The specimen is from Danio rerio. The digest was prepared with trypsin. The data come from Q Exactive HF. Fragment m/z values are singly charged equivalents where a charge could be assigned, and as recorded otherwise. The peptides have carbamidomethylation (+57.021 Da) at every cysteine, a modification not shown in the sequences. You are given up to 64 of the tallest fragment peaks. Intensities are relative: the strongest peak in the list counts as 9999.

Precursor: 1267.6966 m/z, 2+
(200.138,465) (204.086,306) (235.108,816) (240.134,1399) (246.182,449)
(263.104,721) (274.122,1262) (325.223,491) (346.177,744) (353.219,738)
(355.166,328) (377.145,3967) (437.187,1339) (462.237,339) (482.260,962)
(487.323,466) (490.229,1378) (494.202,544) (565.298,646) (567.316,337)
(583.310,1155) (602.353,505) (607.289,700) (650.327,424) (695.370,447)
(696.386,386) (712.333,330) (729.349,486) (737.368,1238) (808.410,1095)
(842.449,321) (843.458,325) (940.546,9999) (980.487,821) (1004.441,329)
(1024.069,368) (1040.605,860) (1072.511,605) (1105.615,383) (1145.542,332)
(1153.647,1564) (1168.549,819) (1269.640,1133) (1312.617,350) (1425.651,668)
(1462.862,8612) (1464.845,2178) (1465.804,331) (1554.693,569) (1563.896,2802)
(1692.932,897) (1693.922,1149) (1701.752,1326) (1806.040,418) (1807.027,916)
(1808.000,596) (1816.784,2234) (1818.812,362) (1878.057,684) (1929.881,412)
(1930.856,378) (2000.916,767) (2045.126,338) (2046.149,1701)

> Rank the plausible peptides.
DFNLPAALETPVLNVPQLDLQVK
How sure: 99%

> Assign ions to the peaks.
* 235.108 = a2
* 240.134 = int(PAA)
* 246.182 = y2
* 263.104 = b2
* 353.219 = int(LPAA)
* 377.145 = b3
* 462.237 = a4
* 482.260 = int(PAALE)
* 487.323 = y4
* 490.229 = b4
* 567.316 = int(PQLDL)
* 583.310 = int(PAALET)
* 602.353 = y5
* 695.370 = int(PQLDLQ)
* 712.333 = b7-NH3
* 729.349 = b7
* 842.449 = b8
* 843.458 = b8 13C
* 940.546 = y8
* 1072.511 = b10
* 1153.647 = y10
* 1462.862 = y13
* 1563.896 = y14
* 1692.932 = y15
* 1693.922 = y15 13C
* 1806.040 = y16
* 2045.126 = y19

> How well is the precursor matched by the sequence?
Expected m/z 1267.6969; deviation -0.2 ppm.

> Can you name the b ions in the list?
b2, b3, b4, b7, b8 and b10.

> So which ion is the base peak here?
The peak at m/z 940.546 is assigned to y8, which represents the last 8 residues (PQLDLQVK), charge 1+.